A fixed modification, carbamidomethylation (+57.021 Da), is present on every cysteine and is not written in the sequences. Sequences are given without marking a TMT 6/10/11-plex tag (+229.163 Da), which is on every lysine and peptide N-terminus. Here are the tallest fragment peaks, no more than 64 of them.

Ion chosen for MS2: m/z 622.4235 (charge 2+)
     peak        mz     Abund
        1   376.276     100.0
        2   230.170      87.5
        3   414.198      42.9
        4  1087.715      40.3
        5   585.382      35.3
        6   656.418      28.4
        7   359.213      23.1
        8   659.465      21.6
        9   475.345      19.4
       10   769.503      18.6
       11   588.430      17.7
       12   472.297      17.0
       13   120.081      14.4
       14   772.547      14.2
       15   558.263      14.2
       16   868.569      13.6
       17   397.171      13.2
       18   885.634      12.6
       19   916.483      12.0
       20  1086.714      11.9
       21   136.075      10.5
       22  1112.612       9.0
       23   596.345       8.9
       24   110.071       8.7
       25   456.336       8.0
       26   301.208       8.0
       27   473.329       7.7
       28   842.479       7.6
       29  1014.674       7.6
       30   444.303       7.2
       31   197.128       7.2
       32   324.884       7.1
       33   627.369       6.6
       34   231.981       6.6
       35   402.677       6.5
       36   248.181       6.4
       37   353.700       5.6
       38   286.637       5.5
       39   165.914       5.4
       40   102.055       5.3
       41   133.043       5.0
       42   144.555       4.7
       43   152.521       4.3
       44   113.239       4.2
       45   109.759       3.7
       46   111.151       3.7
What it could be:
#1 ELLALVK (85%)
#2 ELLAIVK (10%)
Leucine and isoleucine cannot be told apart here.
Backbone bonds with an ion: 6 of 6; Order taken from the database: none
What each peak is (top candidate): 102.06 is immonium E, 230.17 is whole tag, 359.21 is b1, 376.28 is y1, 444.30 is a2, 472.30 is b2, 475.35 is y2, 585.38 is b3, 588.43 is y3, 656.42 is b4, 659.47 is y4, 769.50 is b5, 772.55 is y5, 868.57 is b6, 885.63 is y6

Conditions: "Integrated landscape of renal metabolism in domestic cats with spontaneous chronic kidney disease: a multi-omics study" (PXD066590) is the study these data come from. The sample originates from Felis catus. Conditions of this sample: material: kidney medulla. The protease used was trypsin. Measured on Orbitrap Fusion Lumos.